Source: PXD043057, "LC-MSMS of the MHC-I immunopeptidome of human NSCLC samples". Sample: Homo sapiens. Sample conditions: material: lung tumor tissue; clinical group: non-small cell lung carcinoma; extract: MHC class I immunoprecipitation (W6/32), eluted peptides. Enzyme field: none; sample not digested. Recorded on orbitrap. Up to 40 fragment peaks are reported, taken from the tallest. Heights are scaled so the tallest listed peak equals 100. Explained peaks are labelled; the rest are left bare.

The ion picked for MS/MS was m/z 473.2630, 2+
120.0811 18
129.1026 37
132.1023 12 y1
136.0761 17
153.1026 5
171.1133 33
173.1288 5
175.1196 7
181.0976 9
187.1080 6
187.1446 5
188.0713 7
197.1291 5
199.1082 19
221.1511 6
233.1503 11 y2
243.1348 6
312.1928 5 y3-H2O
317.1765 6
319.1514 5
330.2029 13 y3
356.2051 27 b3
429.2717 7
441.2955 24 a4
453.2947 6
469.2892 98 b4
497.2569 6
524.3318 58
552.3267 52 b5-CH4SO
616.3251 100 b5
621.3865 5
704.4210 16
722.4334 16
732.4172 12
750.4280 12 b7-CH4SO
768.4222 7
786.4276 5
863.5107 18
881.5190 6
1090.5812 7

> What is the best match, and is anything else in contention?
1. RQALM[+15.9949]PTL (99%)

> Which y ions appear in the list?
y1, y2 and y3.